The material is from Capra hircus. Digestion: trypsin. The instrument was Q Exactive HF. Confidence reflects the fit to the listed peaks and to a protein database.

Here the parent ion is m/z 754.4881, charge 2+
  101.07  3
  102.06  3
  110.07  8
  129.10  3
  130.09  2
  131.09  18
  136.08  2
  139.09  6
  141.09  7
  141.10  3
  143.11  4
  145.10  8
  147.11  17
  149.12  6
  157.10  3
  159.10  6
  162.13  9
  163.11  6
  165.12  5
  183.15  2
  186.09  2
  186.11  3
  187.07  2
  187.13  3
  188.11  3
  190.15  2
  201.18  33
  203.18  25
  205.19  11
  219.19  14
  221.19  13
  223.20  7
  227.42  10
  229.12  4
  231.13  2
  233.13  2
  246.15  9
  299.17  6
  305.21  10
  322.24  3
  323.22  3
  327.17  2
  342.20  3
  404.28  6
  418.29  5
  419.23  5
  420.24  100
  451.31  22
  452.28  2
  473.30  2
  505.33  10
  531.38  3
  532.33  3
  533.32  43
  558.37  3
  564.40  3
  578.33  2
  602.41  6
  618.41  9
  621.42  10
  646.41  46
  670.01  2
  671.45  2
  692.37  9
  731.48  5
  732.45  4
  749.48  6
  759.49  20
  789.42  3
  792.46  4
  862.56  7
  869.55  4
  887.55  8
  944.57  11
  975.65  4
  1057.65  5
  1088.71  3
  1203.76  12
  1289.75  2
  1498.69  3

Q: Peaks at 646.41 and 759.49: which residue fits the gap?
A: Difference 113.08, in line with leucine or isoleucine (L/I) (residue mass 113.08).

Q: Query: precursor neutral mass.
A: 1506.962 Da, obtained as 2 × (m/z − 1.00728).

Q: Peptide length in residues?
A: Peptide length = 8 residues.

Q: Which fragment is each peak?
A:
- 101.07: imm. Q
- 186.09: int QG
- 420.24: b1
- 451.31: y1
- 505.33: a2
- 533.32: b2
- 564.40: y2
- 618.41: a3
- 621.42: y3
- 646.41: b3
- 732.45: y4-NH3
- 749.48: y4
- 759.49: b4
- 862.56: y5
- 887.55: b5
- 944.57: b6
- 975.65: y6
- 1057.65: b7

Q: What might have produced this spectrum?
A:
1) [iTRAQ8plex]-DILLQGLK[iTRAQ8plex] 99%

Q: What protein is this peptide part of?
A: Serine/threonine-protein kinase VRK1 (A0A8C2XXL6), residues 362 to 369 (shared; other genes: 7).

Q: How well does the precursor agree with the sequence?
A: The expected m/z is 754.4870, making the error +1.4 ppm.

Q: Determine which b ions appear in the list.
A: b1, b2, b3, b4, b5, b6 and b7.

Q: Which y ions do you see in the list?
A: y1, y2, y3, y4, y5 and y6.